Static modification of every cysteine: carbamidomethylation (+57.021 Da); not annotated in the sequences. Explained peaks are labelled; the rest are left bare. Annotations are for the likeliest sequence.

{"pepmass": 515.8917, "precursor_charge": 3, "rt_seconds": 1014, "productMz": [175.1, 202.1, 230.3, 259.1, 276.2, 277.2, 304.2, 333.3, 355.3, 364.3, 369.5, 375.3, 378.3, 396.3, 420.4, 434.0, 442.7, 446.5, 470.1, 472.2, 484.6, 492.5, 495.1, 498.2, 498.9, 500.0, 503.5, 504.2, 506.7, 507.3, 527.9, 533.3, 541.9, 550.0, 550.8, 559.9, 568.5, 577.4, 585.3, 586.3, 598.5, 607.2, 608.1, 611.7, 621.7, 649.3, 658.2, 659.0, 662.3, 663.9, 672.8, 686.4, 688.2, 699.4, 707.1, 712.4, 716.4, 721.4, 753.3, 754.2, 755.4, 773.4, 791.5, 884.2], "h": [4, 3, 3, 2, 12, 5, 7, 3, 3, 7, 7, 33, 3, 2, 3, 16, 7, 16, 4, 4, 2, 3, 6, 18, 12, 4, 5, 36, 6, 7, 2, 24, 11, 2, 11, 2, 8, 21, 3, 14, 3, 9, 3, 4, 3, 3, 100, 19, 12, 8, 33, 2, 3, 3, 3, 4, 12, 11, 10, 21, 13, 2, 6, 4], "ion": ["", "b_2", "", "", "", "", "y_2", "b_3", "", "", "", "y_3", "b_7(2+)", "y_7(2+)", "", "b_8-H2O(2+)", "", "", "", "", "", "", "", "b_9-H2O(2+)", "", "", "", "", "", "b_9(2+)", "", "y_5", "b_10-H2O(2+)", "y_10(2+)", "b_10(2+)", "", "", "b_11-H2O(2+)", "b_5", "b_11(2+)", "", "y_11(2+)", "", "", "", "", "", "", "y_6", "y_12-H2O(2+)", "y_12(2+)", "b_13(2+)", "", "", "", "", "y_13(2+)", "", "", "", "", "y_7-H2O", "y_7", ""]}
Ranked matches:
1. NSMDHGIEESAAER (prob. 0.99)
Mods: none; Intensity explained: 41%; Cleavages seen: 12 of 13; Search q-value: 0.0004; Protein's organism: Anaerotignum neopropionicum; Stretches of unproven order: G6-I7

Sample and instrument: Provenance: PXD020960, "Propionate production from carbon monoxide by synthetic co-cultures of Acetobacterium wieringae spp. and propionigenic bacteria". The study covers Acetobacterium wieringae and Anaerotignum neopropionicum DSM 3847. Conditions of this sample: strain: Acetobacterium wieringae strain JM + Anaerotignum neopropionicum DSM 3847; material: cell pellet; treatment: carbon monoxide with 20 mM acetate; medium: basal medium with 1 mM formate, 0.1 g/L yeast extract, 20 mM acetate, CO/N2/CO2 (50:30:20) headspace; time: day 15; extract: SDS lysate, in-gel trypsin digest; fraction: gel slice 1. Protease: trypsin. Data were collected with CID fragmentation on LTQ Orbitrap. Fragment m/z values are accurate only to about 0.5.